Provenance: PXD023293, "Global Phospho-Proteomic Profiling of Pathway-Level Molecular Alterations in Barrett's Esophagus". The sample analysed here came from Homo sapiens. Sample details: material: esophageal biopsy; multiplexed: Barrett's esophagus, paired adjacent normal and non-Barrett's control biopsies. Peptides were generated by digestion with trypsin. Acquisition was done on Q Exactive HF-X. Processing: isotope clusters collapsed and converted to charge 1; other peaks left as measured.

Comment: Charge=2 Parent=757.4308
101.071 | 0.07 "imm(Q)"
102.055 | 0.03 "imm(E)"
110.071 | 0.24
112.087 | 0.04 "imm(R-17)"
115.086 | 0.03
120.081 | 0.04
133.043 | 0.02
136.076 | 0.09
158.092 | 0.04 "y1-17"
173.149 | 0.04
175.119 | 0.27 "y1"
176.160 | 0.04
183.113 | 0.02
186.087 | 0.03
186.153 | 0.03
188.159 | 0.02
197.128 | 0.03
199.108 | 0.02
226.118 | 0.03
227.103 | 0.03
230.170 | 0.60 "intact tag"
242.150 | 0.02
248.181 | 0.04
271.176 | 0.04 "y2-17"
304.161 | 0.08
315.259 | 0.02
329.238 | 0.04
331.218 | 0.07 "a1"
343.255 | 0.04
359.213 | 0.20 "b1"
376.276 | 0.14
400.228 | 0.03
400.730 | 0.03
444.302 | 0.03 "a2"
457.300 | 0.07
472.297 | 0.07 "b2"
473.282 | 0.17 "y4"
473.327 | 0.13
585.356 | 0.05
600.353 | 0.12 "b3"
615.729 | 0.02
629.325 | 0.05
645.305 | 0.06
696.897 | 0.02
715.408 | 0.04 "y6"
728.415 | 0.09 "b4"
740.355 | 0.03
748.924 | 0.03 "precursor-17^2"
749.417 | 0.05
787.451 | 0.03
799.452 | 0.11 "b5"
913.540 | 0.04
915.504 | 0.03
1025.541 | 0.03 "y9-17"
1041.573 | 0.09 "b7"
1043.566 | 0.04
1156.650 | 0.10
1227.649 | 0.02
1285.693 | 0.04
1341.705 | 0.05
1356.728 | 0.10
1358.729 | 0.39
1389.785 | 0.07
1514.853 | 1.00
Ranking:
1. [+229.1629]-ELQQALEGQLR (confidence 0.99)
Modifications: a TMT 6/10/11-plex tag on the N-terminus | Theoretical neutral mass: 1512.8463 Da | Precursor mass error: +0.5 ppm | Backbone bonds with an ion: 7 of 10 | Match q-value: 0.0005 | Source protein: Differentially expressed in FDCP 6 homolog (DEF6, Q9H4E7) | Taxon: Homo sapiens